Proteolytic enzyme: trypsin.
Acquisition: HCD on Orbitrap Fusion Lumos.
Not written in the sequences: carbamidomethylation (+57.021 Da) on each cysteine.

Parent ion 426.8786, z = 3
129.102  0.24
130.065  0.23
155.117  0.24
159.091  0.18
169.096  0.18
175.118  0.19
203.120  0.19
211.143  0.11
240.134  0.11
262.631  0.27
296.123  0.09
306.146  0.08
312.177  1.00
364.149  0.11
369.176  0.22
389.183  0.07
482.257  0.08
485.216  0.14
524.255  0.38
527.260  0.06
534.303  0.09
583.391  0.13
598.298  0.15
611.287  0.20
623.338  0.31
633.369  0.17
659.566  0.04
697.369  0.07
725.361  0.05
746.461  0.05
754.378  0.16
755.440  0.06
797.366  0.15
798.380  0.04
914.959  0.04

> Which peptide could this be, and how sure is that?
LPAAEWSPDHR - 99%

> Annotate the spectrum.
imm. W 159.091
int PA 169.096
y1 175.118
b2 211.143
int PAA 240.134
y4²⁺ 262.631
y5²⁺ 306.146
y2 312.177
int PAAE 369.176
y10³⁺ 389.183
b5 482.257
y4 524.255
y5 611.287
y6 797.366